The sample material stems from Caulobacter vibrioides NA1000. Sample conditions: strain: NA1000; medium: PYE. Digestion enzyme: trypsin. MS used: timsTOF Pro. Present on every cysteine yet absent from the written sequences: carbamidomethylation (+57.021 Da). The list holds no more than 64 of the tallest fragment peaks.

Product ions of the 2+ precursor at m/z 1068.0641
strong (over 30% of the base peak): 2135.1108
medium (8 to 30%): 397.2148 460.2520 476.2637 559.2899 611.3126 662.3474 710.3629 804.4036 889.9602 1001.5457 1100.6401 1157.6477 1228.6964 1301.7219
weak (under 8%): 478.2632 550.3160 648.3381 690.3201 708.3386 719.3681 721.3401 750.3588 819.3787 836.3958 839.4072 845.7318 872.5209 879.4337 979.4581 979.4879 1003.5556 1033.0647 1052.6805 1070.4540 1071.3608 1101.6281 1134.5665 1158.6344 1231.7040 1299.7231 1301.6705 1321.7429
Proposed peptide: TGSLFAMQAAGVEPDIVTLSK
Reliability: very likely
PTMs: none
Molecular formula: C94H155N23O31S
Theoretical neutral mass: 2134.0980 Da
Cleavages seen: 7 of 20
Source protein: Adenosylmethionine-8-amino-7-oxononanoate aminotransferase (bioA, A0A0H3C742)
Residues: 249-269
Observed mass: 2134.114 Da
Order not shown by the fragments: T1-M7, P14-K21
Interpreted peaks: y8+ at 872.52; y9+ +E at 1001.55; y10+ +V at 1100.64; y11+ +G at 1157.65; y12+ +A at 1228.70; y13+ +A at 1299.72; b7+ at 708.34; b8+ +Q at 836.40; b12+ at 1134.57; b6-H2O+ at 559.29; b7-H2O+ at 690.32; b8-NH3+ at 819.38; p+ at 2135.11